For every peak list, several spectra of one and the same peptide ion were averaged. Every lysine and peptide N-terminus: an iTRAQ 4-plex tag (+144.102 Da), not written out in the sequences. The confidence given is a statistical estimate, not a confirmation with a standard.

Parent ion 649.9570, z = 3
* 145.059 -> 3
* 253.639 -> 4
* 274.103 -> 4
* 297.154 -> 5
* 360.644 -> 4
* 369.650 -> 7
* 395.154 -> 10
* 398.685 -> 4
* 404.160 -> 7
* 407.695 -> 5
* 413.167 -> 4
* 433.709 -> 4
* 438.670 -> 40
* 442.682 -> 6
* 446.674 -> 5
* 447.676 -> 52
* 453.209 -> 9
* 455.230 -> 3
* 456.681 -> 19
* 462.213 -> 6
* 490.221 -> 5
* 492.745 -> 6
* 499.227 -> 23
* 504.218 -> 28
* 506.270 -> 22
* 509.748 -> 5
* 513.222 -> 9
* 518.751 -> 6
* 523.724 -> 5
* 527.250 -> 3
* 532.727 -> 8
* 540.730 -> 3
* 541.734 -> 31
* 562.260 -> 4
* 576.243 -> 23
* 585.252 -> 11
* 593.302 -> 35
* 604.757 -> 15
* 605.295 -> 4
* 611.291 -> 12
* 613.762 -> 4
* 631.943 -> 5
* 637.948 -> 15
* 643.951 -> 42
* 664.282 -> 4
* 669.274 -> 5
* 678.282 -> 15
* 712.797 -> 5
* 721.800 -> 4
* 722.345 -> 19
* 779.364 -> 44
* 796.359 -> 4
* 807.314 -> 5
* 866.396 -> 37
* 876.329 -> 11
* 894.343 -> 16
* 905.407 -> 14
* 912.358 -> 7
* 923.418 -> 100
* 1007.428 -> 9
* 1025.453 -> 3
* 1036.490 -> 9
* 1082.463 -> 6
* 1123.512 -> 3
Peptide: THS[Phospho]TSSSIGSGESPFSR [tentative] / T[Phospho]HSTSSSIGSGESPFSR [doubtful] / THSTS[Phospho]SSIGSGESPFSR [doubtful] / THST[Phospho]SSSIGSGESPFSR [doubtful]
The site of the modification is ambiguous.
From protein: Protein NDRG3 (Ndrg3, Q9QYF9)
What each peak is for the leading candidate: 506.270 [y4], 253.639 [y4++], 593.302 [y5], 297.154 [y5++], 722.345 [y6], 779.364 [y7], 866.396 [y8], 433.709 [y8++], 923.418 [y9], 462.213 [y9++], 1036.490 [y10], 518.751 [y10++], 369.650 [b5++], 413.167 [b6++], 912.358 [b7], 456.681 [b7++], 1025.453 [b8], 513.222 [b8++], 1082.463 [b9], 541.734 [b9++], 585.252 [b10++], 613.762 [b11++], 678.282 [b12++], 721.800 [b13++], 905.407 [y9-H2O], 453.209 [y9-H2O++], 509.748 [y10-H2O++], 360.644 [b5-H2O++], 807.314 [b6-H2O], 404.160 [b6-H2O++], 894.343 [b7-H2O], 407.695 [b7-H3PO4++], 447.676 [b7-H2O++], 1007.428 [b8-H2O], 504.218 [b8-H2O++], 492.745 [b9-H3PO4++], 532.727 [b9-H2O++], 576.243 [b10-H2O++], 604.757 [b11-H2O++], 669.274 [b12-H2O++], 712.797 [b13-H2O++], 643.951 [parent-H2O+++], 145.059 [internal GS], 274.103 [internal SGE]

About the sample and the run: The sample derives from Mus musculus. Dissociation method: HCD.